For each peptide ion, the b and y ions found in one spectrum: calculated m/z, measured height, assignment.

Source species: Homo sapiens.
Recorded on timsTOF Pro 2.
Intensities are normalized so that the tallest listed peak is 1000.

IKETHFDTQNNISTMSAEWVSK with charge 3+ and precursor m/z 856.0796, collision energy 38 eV
333.2133 (I=239) <y_3>
371.2289 (I=574) <b_3>
436.2191 (I=325) <b_7++>
472.2766 (I=157) <b_4>
519.2925 (I=431) <y_4>
519.7499 (I=579) <y_9++>
563.2659 (I=391) <y_10++>
607.7936 (I=888) <b_10++>
609.3355 (I=178) <b_5>
648.3351 (I=376) <y_5>
664.8151 (I=655) <b_11++>
719.3723 (I=431) <y_6>
721.3572 (I=1000) <b_12++>
733.8508 (I=269) <y_13++>
756.4039 (I=274) <b_6>
764.8732 (I=995) <b_13++>
797.8801 (I=457) <y_14++>
806.4043 (I=543) <y_7>
815.3970 (I=502) <b_14++>
871.4308 (I=305) <b_7>
905.9174 (I=553) <y_16++>
924.4332 (I=563) <b_16++>
937.4448 (I=411) <y_8>
972.4785 (I=335) <b_8>
979.4517 (I=442) <y_17++>
1024.4731 (I=294) <b_18++>
1038.4924 (I=706) <y_9>
1047.9811 (I=381) <y_18++>
1098.5049 (I=345) <y_19++>
1100.5371 (I=294) <b_9>
1117.5128 (I=625) <b_19++>
1125.5245 (I=848) <y_10>
1163.0262 (I=401) <y_20++>
1167.0470 (I=594) <b_20++>
1210.5630 (I=279) <b_21++>
1214.5801 (I=300) <b_10>
1238.6085 (I=234) <y_11>
1328.6229 (I=249) <b_11>
1352.6515 (I=239) <y_12>
1629.7867 (I=381) <b_14>

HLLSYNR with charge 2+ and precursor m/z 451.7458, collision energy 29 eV
364.2343 (I=866) <b_3>
452.2252 (I=1000) <y_3>
539.2573 (I=639) <y_4>
652.3413 (I=464) <y_5>
765.4254 (I=917) <y_6>

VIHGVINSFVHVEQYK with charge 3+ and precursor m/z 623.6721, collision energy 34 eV
284.1423 (I=306) <y_4++>
310.1761 (I=292) <y_2>
350.2187 (I=384) <b_3>
402.2060 (I=432) <y_6++>
407.2401 (I=795) <b_4>
438.2347 (I=275) <y_3>
451.7402 (I=681) <y_7++>
506.3085 (I=214) <b_5>
567.2773 (I=1000) <y_4>
602.3353 (I=537) <b_11++>
619.3926 (I=170) <b_6>
666.3457 (I=729) <y_5>
682.3539 (I=646) <y_11++>
716.3908 (I=249) <b_13++>
733.4355 (I=284) <b_7>
760.3988 (I=476) <y_13++>
780.4201 (I=332) <b_14++>
803.4046 (I=974) <y_6>
820.4676 (I=363) <b_8>
828.9283 (I=280) <y_14++>
902.4730 (I=236) <y_7>
967.5359 (I=245) <b_9>
1066.6044 (I=214) <b_10>
1136.5735 (I=266) <y_9>
1250.6165 (I=280) <y_10>
1462.7689 (I=266) <y_12>

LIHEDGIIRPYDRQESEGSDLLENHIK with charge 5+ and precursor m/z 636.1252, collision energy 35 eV
260.1969 (I=834) <y_2>
364.2343 (I=716) <b_3>
377.2163 (I=592) <y_6++>
397.2558 (I=456) <y_3>
493.2769 (I=604) <b_4>
511.2987 (I=485) <y_4>
608.3038 (I=438) <b_5>
640.3413 (I=1000) <y_5>
665.3253 (I=710) <b_6>
671.3359 (I=515) <y_12++>
711.8724 (I=604) <b_12++>
753.4254 (I=687) <y_6>
866.5094 (I=414) <y_7>
981.5364 (I=426) <y_8>
1026.5109 (I=237) <b_17++>
1156.0511 (I=438) <b_20++>
1212.5931 (I=118) <b_21++>
1269.1351 (I=290) <b_22++>
1342.6674 (I=349) <y_23++>

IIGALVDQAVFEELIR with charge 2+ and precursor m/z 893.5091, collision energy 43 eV
288.2030 (I=897) <y_2>
401.2871 (I=701) <y_3>
468.3181 (I=1000) <b_5>
567.3865 (I=654) <b_6>
682.4134 (I=580) <b_7>
806.4407 (I=607) <y_6>
905.5091 (I=551) <y_7>
976.5462 (I=430) <y_8>
1219.6317 (I=533) <y_10>
1318.7002 (I=224) <y_11>
1502.8213 (I=84) <y_13>